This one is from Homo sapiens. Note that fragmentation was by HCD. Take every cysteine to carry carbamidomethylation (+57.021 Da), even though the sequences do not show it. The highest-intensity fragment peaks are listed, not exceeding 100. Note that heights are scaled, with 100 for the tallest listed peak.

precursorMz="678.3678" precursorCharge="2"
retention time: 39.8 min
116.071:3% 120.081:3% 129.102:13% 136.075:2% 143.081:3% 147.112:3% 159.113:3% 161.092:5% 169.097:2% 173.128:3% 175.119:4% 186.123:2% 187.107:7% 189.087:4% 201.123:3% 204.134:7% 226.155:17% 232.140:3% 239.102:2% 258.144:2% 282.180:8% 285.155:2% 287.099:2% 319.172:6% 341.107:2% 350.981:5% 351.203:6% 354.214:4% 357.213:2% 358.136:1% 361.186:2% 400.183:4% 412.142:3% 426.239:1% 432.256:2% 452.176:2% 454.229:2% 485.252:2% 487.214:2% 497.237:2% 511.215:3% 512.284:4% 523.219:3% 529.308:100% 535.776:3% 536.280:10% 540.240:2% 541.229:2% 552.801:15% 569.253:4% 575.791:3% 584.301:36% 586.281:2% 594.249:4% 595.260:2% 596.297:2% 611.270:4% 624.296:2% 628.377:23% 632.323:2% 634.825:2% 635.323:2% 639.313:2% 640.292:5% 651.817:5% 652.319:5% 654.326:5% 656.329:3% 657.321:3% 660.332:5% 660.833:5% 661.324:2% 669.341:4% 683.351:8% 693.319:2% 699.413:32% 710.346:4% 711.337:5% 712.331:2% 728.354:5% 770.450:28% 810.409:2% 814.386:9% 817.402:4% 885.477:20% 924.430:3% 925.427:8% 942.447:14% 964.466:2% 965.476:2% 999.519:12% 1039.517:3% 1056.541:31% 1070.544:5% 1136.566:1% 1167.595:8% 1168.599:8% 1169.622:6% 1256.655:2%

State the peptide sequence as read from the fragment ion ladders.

The neutral mass is 1354.721 Da for the 2+ precursor at m/z 678.3678.

In the y series, reading runs from the C-terminus and begins at water plus a proton (19.018):
y1 175.119: +156.101 = R
y2 232.140: +57.021 = G
y3 319.172: +87.032 = S
y4 432.256: +113.084 = L/I
y5 529.308: +97.052 = P
y6 628.377: +99.069 = V
y7 699.413: +71.036 = A
y8 770.450: +71.037 = A
y9 885.477: +115.027 = D
y10 999.519: +114.042 = N
y11 1056.541: +57.022 = G
y12 1169.622: +113.081 = L/I
y13 1256.655: +87.033 = S
Beyond the last y ion, up to the whole peptide (MH+): 99.07 = V

b ladder, starting at 1.007 for a proton, read from the N-terminus:
b2 187.107: +186.100 = a gap consistent with S + V
b4 357.213: +170.106 = a gap consistent with A + V, or G + L/I
b6 586.281: +229.068 = a gap consistent with D + N
b7 657.321: +71.040 = A
b8 728.354: +71.033 = A

Spectrum assigned to VSLGNDAAVPLSGR (calc. 1354.720 Da). Caveat: nothing in these steps tells L from I.

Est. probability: 99%
Fragment annotation:
143.081: internal AA
159.113: a_2
169.097: b_2-H2O
173.128: internal SL-CO
175.119: y_1
187.107: b_2
201.123: internal SL
232.140: y_2
258.144: internal SLG
282.180: b_3-H2O
285.155: internal LGN
287.099: internal GND
319.172: y_3
357.213: b_4
358.136: internal GNDA
400.183: internal LGND
432.256: y_4
454.229: b_5-NH3
512.284: y_5-NH3
529.308: y_5
569.253: b_6-NH3
586.281: b_6
628.377: y_6
639.313: b_7-H2O
640.292: b_7-NH3
657.321: b_7
699.413: y_7
710.346: b_8-H2O
728.354: b_8
770.450: y_8
885.477: y_9
999.519: y_10
1039.517: y_11-NH3
1056.541: y_11
1169.622: y_12
1256.655: y_13